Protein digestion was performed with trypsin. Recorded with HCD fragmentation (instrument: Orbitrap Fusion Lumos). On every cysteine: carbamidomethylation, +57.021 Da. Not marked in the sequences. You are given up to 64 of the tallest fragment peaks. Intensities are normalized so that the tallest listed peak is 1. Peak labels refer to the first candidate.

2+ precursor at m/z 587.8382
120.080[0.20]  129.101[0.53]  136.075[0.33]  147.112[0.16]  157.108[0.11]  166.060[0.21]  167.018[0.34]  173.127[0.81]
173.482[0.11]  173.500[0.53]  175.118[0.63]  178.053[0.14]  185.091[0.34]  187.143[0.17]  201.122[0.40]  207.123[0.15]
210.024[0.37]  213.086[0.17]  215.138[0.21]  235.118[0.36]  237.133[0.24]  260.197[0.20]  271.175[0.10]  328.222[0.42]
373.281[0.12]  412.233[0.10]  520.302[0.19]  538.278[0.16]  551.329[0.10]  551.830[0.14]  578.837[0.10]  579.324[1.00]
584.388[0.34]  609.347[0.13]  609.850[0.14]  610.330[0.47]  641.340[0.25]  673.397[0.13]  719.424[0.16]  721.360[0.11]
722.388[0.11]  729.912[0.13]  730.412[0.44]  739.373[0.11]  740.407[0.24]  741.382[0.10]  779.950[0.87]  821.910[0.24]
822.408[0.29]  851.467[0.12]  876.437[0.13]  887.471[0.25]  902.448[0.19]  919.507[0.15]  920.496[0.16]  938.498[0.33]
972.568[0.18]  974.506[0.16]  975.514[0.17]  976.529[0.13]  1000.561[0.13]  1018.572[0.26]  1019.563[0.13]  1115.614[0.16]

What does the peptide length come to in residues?
Its length is 10 residues.

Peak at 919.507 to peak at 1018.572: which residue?
The spacing of 99.065 matches valine (V), whose residue mass is 99.068.

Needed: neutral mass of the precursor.
Using (m/z − 1.00728) × 2, the mass is 1173.662 Da.

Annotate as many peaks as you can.
ion	m/z
imm F	120.080
y1-H2O	157.108
y1	175.118
y2-NH3	271.175
parent-H2O^2	578.837
parent-NH3^2	579.324
b6	641.340
y6	719.424
b7	740.407
b8	887.471
y8	919.507
a9	972.568
b9	1000.561
y9	1018.572

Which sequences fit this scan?
RVAEGQVFLR (prob. 0.99)

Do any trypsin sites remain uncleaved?
Uncut after R1; total 1.